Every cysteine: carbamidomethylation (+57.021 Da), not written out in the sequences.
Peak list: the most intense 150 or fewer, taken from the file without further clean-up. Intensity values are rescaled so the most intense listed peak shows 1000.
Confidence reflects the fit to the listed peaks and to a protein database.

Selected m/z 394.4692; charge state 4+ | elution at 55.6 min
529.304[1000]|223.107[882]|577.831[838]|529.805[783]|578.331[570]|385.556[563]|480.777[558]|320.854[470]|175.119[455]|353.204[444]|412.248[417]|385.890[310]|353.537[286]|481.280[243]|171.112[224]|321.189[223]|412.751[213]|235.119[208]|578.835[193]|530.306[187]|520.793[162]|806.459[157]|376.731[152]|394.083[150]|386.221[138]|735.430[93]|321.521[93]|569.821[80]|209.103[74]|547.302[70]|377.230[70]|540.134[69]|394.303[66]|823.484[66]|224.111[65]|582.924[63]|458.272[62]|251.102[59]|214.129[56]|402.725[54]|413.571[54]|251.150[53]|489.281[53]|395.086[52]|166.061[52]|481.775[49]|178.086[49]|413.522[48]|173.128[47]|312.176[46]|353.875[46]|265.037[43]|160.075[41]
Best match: GLSYPPHAGPGPLRR (almost certain, 99%)
Chemical formula: C71H111N23O18
Calculated monoisotopic mass: 1573.8477 Da
Bonds covered: 7 of 14
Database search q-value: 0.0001
From protein: LEM domain-containing protein 2 (Lemd2, Q6DVA0)
Protein positions: 128-142
Neutral mass: 1573.848 Da
Annotation: b2 171.112, y1 175.119, internal HA 209.103, internal SY-28 223.107, internal SY-28 M+1 224.111, internal PH 235.119, internal SY 251.102, y9^3+ 320.854, y9^3+ M+1 321.189, y9^3+ M+2 321.521, y10^3+ 353.204, y10^3+ M+1 353.537, y10^3+ M+2 353.875, y7^2+ 376.731, y7^2+ M+1 377.230, y11^3+ 385.556, y11^3+ M+1 385.890, y11^3+ M+2 386.221, y8^2+ 412.248, y8^2+ M+1 412.751, y9^2+ 480.777, y9^2+ M+1 481.280, y10-17^2+ 520.793, y10^2+ 529.304, y10^2+ M+1 529.805, y10^2+ M+2 530.306, y11^2+ 577.831, y11^2+ M+1 578.331, y11^2+ M+2 578.835, y7-17 735.430, y8-17 806.459, y8 823.484

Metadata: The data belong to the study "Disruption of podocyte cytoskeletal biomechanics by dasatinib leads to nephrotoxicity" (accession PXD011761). Material from Mus musculus was analysed. Recorded for this sample: strain: conditionally immortalized mouse podocyte line; material: differentiated podocytes (cultured cells); treatment: dasatinib; dose: 2 µM; time: 1 h treatment; extract: phosphotyrosine immunoprecipitation, in-gel trypsin digest. Digestion of the proteins employed trypsin. Measurements were performed with Q Exactive as the instrument.